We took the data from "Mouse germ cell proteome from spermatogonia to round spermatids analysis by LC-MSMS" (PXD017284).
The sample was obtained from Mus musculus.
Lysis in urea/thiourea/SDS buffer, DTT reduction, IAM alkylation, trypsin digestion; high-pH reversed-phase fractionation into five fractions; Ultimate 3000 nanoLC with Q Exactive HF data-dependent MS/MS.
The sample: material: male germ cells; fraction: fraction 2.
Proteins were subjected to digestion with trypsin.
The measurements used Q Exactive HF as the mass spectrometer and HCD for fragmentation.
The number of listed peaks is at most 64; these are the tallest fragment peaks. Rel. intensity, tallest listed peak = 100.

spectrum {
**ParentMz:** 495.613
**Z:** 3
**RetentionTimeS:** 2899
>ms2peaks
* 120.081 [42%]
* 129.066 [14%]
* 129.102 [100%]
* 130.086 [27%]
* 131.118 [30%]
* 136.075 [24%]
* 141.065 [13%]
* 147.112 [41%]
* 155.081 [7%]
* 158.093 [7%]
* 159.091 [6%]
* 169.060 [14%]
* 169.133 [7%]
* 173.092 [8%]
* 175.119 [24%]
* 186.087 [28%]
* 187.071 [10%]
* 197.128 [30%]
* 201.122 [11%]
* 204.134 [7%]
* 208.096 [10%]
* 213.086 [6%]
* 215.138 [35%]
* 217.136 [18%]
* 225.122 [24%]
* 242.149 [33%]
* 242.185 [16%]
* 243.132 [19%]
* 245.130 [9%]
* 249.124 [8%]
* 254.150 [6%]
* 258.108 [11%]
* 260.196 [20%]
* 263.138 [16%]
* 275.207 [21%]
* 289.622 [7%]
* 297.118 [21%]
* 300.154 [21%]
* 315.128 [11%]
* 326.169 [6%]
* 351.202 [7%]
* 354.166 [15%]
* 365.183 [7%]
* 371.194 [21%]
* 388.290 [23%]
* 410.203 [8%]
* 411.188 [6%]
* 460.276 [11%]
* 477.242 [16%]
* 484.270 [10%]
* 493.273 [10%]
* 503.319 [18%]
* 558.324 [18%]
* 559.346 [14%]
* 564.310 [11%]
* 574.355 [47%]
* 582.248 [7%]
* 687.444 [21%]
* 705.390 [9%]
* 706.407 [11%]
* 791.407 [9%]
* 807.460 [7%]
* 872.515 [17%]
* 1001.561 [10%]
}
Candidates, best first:
* LQELEGQIADLKK (confident)
Chemical formula: C65H113N17O22; Monoisotopic mass: 1483.8246 Da; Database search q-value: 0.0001; Protein match: Chromosome-associated kinesin KIF4 (Kif4, P33174); Species: Mus musculus; Order taken from the database: L1-Q2, G6-Q7
Ions assigned: y1-H2O = 129.102, y1-NH3 = 130.086, y1 = 147.112, b2-NH3 = 225.122, b2 = 242.149, y2 = 275.207, int. EGQ-H2O = 297.118, int. LEG = 300.154, int. EGQ = 315.128, b3-NH3 = 354.166, b3 = 371.194, y3 = 388.290, b4 = 484.270, y4 = 503.319, y5 = 574.355, y6 = 687.444, y8 = 872.515, y9 = 1001.561